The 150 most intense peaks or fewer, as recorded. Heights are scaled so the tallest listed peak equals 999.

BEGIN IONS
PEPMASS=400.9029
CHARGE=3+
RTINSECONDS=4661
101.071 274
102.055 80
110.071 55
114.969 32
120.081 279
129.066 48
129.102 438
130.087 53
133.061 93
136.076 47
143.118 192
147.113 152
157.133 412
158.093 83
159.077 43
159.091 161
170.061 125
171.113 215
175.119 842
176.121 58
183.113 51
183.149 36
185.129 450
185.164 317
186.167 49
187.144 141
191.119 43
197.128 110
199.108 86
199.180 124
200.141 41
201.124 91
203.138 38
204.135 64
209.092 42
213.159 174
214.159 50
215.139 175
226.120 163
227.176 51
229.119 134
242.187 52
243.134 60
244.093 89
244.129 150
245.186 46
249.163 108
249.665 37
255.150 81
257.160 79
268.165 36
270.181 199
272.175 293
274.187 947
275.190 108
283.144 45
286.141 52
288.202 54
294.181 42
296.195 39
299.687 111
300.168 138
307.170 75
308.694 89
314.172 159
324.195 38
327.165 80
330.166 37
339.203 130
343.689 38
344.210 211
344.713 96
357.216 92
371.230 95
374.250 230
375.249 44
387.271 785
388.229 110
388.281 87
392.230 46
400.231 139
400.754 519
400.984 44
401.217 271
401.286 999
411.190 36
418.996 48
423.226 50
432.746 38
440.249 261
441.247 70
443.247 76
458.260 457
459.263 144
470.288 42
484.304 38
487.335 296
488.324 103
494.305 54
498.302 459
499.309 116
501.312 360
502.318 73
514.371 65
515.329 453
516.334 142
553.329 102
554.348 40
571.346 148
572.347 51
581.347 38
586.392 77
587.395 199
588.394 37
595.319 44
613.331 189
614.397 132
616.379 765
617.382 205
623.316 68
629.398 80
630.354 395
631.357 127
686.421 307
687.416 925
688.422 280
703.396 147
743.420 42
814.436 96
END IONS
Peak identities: 101.071 Q immonium; 158.093 y1-NH3+; 175.119 y1+; 176.121 y1+ isotope; 226.120 b2-H2O+; 244.129 b2+; 257.160 y2-NH3+; 274.187 y2+; 275.190 y2+ isotope; 307.170 y5-NH3++; 330.166 int TLD; 339.203 b3-H2O+; 343.689 b6++; 357.216 b3+; 387.271 y3+; 440.249 b4-H2O+; 443.247 int LTLD; 458.260 b4+; 459.263 b4+ isotope; 470.288 y8-H2O++; 498.302 y4-NH3+; 499.309 y4-NH3+ isotope; 515.329 y4+; 516.334 y4+ isotope; 553.329 b5-H2O+; 571.346 b5+; 572.347 b5+ isotope; 613.331 y5-NH3+; 630.354 y5+; 631.357 y5+ isotope; 814.436 b7+
Sequences that fit:
* DKLTLDQLVR 99%
Modified residues: none | Molecular formula: C52H93N15O17 | Calculated mass: 1199.6874 Da | Precursor error: -0.4 ppm | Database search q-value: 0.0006 | Order taken from the database: D1-K2

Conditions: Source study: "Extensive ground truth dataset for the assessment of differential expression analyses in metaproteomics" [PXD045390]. The peptides result from digestion with trypsin. Tandem mass spectra were obtained on Orbitrap Exploris 480 by means of HCD fragmentation.